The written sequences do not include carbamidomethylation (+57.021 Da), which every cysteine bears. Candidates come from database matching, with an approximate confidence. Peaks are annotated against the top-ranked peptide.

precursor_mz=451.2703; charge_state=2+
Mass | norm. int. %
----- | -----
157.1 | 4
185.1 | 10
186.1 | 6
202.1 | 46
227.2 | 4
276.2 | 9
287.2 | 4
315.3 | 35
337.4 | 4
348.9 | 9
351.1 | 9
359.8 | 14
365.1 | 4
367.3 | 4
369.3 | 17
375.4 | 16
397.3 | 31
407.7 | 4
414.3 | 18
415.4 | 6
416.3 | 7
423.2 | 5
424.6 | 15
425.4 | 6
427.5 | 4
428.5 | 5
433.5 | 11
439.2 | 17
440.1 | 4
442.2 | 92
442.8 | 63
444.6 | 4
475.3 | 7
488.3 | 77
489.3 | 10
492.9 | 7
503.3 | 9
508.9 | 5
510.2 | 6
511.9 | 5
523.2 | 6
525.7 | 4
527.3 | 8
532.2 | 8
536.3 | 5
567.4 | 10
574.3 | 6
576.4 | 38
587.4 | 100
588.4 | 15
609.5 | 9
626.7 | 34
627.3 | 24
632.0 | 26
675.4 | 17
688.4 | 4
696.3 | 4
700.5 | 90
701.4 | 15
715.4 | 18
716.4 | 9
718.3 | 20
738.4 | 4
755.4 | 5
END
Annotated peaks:
  185.1 b2-NH3
  202.1 b2
  276.2 y2
  287.2 a3
  315.3 b3
  351.1 y6²⁺
  375.4 y3
  407.7 y7²⁺
  414.3 b4
  415.4 b4+i
  442.2 precursor-H2O²⁺
  488.3 y4
  489.3 y4+i
  527.3 b5
  587.4 y5
  588.4 y5+i
  609.5 b6-NH3
  700.5 y6
  701.4 y6+i
  738.4 b7-NH3
  755.4 b7
Matches:
1. SNLVLVEK | 99%
PTMs: none
Elemental formula: C40H72N10O13
Monoisotopic mass: 900.5280 Da
Cleavages seen: 7 of 7

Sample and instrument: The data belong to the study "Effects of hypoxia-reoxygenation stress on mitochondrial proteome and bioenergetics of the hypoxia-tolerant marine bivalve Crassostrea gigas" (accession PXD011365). Sample species: Magallana gigas. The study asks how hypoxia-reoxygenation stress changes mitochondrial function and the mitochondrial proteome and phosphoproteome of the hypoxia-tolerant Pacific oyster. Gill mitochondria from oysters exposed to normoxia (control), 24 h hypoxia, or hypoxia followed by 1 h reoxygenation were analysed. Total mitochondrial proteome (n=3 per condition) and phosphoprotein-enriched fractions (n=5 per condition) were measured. Sample details: material: gill mitochondria; extract: phosphoprotein-enriched mitochondrial proteins. Cleavage enzyme: trypsin. MS2 resolution: low (0.5 m/z tolerance).